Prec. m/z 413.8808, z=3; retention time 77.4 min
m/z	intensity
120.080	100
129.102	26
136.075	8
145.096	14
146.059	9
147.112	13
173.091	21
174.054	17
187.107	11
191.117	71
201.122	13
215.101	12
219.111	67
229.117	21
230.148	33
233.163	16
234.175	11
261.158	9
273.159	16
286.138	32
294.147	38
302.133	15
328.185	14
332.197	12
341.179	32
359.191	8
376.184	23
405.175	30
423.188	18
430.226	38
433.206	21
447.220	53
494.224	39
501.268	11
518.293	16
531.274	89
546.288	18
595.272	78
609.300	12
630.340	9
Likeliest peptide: AFIDVVTAEM[+15.9949]K - almost certain
Modifications: oxidation on M10
Molecular formula: C55H90N12O18S
Calculated mass: 1238.6217 Da
Error: -0.9 ppm
Backbone bonds with an ion: 9 of 10
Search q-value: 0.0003
Protein match: HU family DNA-binding protein (GXM18_22690, A0ABX6JHC0)
Protein positions: 27-37
Order not fixed by the main ion series: A1-F2
Explained peaks: 147.112: y1 | 294.147: y2 | 423.188: y3 | 494.224: y4 | 595.272: y5 | 341.179: y9³⁺ | 219.111: b2 | 332.197: b3 | 447.220: b4 | 546.288: b5 | 129.102: y1-H2O | 230.148: y2-CH4SO | 359.191: y3-CH4SO | 405.175: y3-H2O | 430.226: y4-CH4SO | 531.274: y5-CH4SO | 630.340: y6-CH4SO | 191.117: a2 | 518.293: a5 | 145.096: int(TA-CO) | 173.091: int(TA) | 187.107: int(DV-CO) | 201.122: int(VT) | 215.101: int(DV) | 229.117: int(ID) | 233.163: int(FI-CO) | 261.158: int(FI) | 302.133: int(TAE) | 328.185: int(IDV) | 376.184: int(FID) | 120.080: imm F

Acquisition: The sample material stems from Blautia producta ATCC 27340 = DSM 2950. Sample conditions: strain: DSM 2950; genome: CP039126; material: cells; time: exponential phase; medium: YCFA; extract: low-molecular-weight fraction, basic depletion (ACN/TEAB). Protease: trypsin. The spectra were recorded with HCD fragmentation.